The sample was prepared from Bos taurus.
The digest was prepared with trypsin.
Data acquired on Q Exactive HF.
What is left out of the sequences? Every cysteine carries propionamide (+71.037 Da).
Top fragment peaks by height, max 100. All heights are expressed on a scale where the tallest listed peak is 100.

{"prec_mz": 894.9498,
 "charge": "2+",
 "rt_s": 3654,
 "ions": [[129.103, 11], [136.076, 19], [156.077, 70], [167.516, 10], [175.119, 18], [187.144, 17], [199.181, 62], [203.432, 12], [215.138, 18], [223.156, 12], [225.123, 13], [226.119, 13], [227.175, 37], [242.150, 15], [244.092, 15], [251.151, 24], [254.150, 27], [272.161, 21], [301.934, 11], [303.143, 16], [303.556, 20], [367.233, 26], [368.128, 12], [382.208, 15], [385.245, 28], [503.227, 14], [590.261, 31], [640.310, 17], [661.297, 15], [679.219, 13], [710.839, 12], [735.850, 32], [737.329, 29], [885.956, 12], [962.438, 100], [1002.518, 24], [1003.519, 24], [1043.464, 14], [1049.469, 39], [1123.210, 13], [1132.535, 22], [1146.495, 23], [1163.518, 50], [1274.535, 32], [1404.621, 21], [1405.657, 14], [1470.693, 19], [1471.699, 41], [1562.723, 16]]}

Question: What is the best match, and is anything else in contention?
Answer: IIGTLQNSPQFSEAFH
Match confidence: 99%

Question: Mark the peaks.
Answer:
156.077,y1
187.144,TL-CO internal
199.181,a2
215.138,TL internal
226.119,PQ internal
227.175,b2
242.150,LQ internal
254.150,IGT-H2O internal
272.161,IGT internal
303.143,y2
367.233,b4-H2O
385.245,b4
503.227,y4
590.261,y5
737.329,y6
885.956,p-H2O²⁺
962.438,y8
1049.469,y9
1146.495,y10-NH3
1163.518,y10
1274.535,y11-NH3
1562.723,y14

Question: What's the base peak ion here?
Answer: m/z 962.438 = y8; the last 8 residues (PQFSEAFH), charge 1+.

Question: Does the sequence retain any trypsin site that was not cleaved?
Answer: None present.

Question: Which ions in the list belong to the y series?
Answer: y1, y2, y4, y5, y6, y8, y9, y10 and y14.

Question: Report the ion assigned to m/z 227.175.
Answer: m/z 227.175 is labelled b2, which refers to the first 2 residues (II), charge 1+.